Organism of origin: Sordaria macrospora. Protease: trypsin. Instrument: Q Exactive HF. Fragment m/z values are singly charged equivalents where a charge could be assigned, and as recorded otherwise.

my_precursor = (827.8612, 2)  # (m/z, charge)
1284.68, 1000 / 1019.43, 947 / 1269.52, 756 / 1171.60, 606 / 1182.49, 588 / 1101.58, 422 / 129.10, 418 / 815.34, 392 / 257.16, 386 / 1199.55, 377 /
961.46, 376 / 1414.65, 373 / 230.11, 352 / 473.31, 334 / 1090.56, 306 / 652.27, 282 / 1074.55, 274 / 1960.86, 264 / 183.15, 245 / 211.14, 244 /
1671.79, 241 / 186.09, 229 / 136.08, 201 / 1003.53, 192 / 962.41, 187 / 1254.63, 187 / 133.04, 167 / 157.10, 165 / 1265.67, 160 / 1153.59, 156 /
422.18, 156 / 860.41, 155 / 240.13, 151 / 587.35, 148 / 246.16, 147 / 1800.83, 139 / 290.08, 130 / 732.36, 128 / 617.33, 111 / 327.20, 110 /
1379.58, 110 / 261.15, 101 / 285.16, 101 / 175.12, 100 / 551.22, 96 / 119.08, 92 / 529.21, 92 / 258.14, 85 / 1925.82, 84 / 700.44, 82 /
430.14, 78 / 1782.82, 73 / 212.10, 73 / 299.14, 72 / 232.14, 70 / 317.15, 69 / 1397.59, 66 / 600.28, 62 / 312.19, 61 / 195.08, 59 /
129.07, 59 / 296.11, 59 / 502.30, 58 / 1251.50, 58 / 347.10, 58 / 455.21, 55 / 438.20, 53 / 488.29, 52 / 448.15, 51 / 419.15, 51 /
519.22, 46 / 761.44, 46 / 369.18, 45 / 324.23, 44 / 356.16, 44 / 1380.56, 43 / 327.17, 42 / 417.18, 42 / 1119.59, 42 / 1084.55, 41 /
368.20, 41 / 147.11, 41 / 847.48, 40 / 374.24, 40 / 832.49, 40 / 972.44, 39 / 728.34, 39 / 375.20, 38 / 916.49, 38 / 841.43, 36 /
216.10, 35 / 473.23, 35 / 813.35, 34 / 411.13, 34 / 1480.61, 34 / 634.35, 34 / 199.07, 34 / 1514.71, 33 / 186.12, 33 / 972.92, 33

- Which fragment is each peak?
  [(129.10, "a2"), (133.04, "imm(C(cam))"), (136.08, "imm(Y)"), (157.10, "b2"), (175.12, "y1"), (240.13, "b3-H2O"), (299.14, "int TQS-H2O"), (317.15, "int TQS"), (368.20, "b4-H2O"), (369.18, "b4-NH3"), (422.18, "y3"), (551.22, "y4"), (652.27, "y5"), (815.34, "y6"), (962.41, "y7"), (1019.43, "y8"), (1182.49, "y9"), (1251.50, "y10-H2O"), (1269.52, "y10"), (1379.58, "y11-H2O"), (1380.56, "y11-NH3"), (1397.59, "y11"), (1480.61, "b13")]

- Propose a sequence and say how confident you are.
  GVTQSYGFYTEC[Carbamidomethyl]SR (prob. 99%)

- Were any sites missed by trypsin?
  Count: 0.

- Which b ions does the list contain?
  b2 and b13.

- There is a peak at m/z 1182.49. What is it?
  At m/z 1182.49 the ion is y9, which denotes the last 9 residues (YGFYTECSR), charge 1+.